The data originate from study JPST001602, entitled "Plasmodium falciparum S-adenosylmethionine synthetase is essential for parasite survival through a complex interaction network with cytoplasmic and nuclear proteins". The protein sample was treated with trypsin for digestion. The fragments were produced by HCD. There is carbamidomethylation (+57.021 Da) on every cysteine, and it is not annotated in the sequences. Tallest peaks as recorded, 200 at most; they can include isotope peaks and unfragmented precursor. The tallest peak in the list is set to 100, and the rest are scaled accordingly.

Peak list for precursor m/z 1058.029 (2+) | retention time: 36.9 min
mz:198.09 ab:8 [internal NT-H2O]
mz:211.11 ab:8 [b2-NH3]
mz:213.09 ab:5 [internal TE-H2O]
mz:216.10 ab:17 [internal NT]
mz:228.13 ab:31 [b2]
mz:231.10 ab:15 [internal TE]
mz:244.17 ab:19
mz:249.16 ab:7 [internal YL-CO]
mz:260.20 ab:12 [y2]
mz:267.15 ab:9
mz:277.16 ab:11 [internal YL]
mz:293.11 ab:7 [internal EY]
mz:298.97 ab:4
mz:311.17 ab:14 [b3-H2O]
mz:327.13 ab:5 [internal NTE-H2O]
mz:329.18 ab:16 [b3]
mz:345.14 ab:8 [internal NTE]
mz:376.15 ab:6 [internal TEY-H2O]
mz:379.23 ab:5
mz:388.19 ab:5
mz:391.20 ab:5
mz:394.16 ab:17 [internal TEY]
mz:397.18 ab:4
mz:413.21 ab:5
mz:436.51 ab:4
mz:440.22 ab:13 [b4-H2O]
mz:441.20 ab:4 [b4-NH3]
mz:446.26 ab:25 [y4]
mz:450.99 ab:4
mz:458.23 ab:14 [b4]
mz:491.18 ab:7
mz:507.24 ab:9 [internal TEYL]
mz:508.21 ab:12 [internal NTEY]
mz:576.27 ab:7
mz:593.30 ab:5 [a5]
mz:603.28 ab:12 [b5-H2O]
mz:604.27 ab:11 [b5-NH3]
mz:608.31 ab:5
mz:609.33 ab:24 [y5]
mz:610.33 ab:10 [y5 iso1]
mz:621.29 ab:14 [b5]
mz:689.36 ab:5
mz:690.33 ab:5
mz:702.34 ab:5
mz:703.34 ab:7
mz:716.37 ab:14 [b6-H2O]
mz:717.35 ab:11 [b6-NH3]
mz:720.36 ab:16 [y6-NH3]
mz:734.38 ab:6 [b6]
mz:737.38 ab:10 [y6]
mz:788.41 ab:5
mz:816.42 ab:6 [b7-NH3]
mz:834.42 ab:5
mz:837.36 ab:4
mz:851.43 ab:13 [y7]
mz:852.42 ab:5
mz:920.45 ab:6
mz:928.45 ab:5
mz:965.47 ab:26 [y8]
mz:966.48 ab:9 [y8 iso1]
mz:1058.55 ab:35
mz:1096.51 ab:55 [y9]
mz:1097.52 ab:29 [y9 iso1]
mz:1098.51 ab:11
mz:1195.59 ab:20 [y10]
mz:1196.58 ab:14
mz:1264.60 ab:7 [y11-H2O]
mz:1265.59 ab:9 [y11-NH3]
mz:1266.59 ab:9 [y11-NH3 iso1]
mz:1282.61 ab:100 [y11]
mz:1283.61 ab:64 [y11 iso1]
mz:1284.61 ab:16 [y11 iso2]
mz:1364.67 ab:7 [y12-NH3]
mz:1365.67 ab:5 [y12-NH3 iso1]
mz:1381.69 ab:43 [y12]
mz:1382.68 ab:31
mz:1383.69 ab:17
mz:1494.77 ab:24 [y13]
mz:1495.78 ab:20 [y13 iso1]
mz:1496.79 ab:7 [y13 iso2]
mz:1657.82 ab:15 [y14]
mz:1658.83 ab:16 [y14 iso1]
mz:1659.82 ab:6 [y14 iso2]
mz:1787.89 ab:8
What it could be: {"LNTEYLVSVMNNQYGELK": "99%"}
Modifications: none
Observed mass: 2114.043 Da
Stretches of unproven order: L1-N2, G15-E16, L17-K18